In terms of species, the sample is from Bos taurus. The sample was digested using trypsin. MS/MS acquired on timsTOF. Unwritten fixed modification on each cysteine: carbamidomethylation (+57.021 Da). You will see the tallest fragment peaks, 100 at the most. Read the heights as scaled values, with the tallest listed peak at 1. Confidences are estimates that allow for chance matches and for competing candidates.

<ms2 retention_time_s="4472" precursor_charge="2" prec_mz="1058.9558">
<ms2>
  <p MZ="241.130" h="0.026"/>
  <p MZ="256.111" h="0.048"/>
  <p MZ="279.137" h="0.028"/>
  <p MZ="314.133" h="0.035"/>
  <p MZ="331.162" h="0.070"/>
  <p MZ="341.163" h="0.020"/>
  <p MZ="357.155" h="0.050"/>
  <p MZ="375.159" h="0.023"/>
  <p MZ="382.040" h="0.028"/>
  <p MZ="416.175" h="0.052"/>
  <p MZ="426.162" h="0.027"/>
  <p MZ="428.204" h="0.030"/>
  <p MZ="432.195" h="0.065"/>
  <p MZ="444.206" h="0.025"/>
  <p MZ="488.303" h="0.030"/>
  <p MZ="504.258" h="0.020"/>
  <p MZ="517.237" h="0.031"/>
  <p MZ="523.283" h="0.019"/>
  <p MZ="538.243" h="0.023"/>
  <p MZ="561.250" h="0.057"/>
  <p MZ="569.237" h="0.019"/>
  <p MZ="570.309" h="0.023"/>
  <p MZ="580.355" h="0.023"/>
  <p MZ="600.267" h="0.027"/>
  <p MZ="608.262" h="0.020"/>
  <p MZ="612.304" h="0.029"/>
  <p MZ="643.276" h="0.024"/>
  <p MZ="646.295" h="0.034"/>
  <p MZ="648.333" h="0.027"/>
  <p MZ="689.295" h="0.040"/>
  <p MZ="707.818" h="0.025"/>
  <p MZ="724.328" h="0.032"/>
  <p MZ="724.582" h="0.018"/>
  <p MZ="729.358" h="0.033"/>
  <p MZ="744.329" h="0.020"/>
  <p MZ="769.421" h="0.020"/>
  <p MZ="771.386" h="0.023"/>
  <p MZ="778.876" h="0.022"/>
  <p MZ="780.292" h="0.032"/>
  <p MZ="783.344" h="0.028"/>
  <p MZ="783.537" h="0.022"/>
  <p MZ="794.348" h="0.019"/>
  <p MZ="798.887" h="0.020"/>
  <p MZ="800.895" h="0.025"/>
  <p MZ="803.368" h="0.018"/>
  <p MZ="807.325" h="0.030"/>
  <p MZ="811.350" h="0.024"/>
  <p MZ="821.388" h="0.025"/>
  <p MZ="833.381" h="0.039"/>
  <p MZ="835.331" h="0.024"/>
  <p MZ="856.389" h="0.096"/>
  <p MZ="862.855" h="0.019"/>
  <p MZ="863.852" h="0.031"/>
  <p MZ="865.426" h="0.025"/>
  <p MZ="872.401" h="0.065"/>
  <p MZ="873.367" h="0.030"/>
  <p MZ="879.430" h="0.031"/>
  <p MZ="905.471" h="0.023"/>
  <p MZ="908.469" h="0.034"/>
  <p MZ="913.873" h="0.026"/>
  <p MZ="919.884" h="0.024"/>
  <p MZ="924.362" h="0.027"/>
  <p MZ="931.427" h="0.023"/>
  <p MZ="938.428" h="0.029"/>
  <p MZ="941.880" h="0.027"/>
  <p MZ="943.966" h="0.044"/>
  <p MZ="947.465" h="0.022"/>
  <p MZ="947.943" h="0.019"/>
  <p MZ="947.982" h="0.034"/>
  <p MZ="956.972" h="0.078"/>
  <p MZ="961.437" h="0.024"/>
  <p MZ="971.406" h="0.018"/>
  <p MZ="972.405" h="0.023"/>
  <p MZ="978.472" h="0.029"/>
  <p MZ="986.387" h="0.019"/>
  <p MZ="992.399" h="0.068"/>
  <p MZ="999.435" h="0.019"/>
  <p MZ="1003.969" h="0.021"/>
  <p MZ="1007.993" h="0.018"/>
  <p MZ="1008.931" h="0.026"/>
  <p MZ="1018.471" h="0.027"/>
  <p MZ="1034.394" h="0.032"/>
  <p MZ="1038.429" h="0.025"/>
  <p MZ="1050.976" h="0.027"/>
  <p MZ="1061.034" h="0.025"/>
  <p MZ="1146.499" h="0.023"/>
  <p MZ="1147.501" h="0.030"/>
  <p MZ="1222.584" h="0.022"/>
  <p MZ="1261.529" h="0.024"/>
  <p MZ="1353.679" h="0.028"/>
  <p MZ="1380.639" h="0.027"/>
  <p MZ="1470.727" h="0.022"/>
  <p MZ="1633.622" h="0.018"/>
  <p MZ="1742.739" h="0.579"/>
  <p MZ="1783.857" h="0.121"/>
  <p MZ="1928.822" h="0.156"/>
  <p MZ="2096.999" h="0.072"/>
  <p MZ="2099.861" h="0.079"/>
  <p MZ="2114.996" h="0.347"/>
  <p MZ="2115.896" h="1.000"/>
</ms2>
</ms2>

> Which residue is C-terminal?
R, arginine.

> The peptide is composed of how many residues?
Residues: 17.

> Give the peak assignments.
{"432.195": "y3", "561.250": "y4", "689.295": "y5", "999.435": "y7", "1146.499": "y8", "1261.529": "y9", "1742.739": "y14", "1928.822": "y15", "375.159": "b3", "643.276": "b6", "856.389": "b8", "971.406": "b9", "835.331": "y6-NH3", "862.855": "y14-H2O^2", "357.155": "b3-H2O", "1147.501": "y8 M+1"}

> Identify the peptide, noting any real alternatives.
TSWPGNNVDFFYQEPCR [confident, 99%]

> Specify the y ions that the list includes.
y3, y4, y5, y7, y8, y9, y14 and y15.